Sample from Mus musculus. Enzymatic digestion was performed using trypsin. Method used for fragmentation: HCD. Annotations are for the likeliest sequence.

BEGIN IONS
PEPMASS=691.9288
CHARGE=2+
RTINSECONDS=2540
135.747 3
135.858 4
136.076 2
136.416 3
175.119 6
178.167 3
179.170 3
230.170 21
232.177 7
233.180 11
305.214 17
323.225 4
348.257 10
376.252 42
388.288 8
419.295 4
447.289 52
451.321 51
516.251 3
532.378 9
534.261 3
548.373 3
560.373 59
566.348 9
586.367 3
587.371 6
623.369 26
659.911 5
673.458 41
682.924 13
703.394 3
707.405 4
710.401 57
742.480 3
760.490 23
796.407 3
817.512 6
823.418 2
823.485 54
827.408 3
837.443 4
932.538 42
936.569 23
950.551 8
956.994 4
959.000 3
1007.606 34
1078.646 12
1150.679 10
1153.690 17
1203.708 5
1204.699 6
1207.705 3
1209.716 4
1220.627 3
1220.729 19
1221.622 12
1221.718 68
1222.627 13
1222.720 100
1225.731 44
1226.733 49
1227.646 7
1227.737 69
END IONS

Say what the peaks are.
451.321 = y1 +K(tmtpro); 566.348 = y2 +D; 623.369 = y3 +G; 710.401 = y4 +S; 823.485 = y5 +L; 936.569 = y6 +I; 1007.606 = y7 +A; 376.252 = b1 +(tmtpro)-A; 447.289 = b2 +A; 560.373 = b3 +I; 673.458 = b4 +L; 760.490 = b5 +S; 817.512 = b6 +G; 932.538 = b7 +D; 742.480 = b5-18; 348.257 = a1; 419.295 = a2; 532.378 = a3; 682.924 = p-18(2+); 305.214 = whole tag

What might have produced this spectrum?
(tmtpro)-AAILSGDK(tmtpro) - 99%

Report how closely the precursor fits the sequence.
With a calculated m/z of 691.9286, the error comes to +0.3 ppm.

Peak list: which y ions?
y1, y2, y3, y4, y5, y6 and y7.